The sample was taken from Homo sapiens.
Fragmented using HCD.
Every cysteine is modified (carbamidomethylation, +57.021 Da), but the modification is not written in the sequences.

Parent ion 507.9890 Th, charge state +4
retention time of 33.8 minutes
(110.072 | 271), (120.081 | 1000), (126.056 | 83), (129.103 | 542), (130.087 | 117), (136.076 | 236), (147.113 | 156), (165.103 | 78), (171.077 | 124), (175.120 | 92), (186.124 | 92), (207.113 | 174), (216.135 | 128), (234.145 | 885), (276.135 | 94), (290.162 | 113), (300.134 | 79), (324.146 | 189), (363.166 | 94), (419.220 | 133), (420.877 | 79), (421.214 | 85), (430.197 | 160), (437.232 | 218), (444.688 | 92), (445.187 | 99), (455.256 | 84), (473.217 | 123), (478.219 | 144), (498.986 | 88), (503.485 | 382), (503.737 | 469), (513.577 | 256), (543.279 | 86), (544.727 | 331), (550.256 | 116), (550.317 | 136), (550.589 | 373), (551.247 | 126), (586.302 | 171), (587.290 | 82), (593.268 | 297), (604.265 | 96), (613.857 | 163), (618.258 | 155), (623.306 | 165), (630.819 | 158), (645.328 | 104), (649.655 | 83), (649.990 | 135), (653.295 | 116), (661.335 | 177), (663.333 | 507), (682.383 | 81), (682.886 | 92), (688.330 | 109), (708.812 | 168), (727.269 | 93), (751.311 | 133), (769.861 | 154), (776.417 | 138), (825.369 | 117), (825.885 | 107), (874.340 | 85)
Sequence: QSFQYDHEAFLGKEDSK, probability 0.99
Chemical formula: C90H129N23O31 | Calculated mass: 2027.9225 Da | Precursor error: +2.2 ppm | Protein match: Reticulocalbin-1 (RCN1, Q15293) | Protein positions: 54-70 | Precursor neutral mass: 2027.927 Da
Fragment annotation:
(110.072 | 271) <immonium H>, (120.081 | 1000) <immonium F>, (126.056 | 83) <?>, (129.103 | 542) <y1-H2O>, (130.087 | 117) <y1-NH3>, (136.076 | 236) <immonium Y>, (147.113 | 156) <y1>, (165.103 | 78) <?>, (171.077 | 124) <?>, (175.120 | 92) <?>, (186.124 | 92) <internal GK>, (207.113 | 174) <?>, (216.135 | 128) <y2-H2O>, (234.145 | 885) <y2>, (276.135 | 94) <internal FQ>, (290.162 | 113) <?>, (300.134 | 79) <?>, (324.146 | 189) <?>, (363.166 | 94) <b3>, (419.220 | 133) <?>, (420.877 | 79) <y11+++>, (421.214 | 85) <y11+++ iso1>, (430.197 | 160) <internal GKED>, (437.232 | 218) <?>, (444.688 | 92) <b7-H2O++>, (445.187 | 99) <b7-H2O++ iso1>, (455.256 | 84) <?>, (473.217 | 123) <b4-H2O>, (478.219 | 144) <y4>, (498.986 | 88) <?>, (503.485 | 382) <prec-H2O++++>, (503.737 | 469) <prec-NH3++++>, (513.577 | 256) <y13+++>, (543.279 | 86) <?>, (544.727 | 331) <b9-H2O++>, (550.256 | 116) <?>, (550.317 | 136) <?>, (550.589 | 373) <?>, (551.247 | 126) <?>, (586.302 | 171) <?>, (587.290 | 82) <?>, (593.268 | 297) <?>, (604.265 | 96) <?>, (613.857 | 163) <?>, (618.258 | 155) <b10-H2O++>, (623.306 | 165) <?>, (630.819 | 158) <y11++>, (645.328 | 104) <y6-H2O>, (649.655 | 83) <?>, (649.990 | 135) <?>, (653.295 | 116) <?>, (661.335 | 177) <?>, (663.333 | 507) <y6>, (682.383 | 81) <?>, (682.886 | 92) <?>, (688.330 | 109) <y12++>, (708.812 | 168) <?>, (727.269 | 93) <?>, (751.311 | 133) <b6-H2O>, (769.861 | 154) <y13++>, (776.417 | 138) <y7>, (825.369 | 117) <?>, (825.885 | 107) <?>, (874.340 | 85) <?>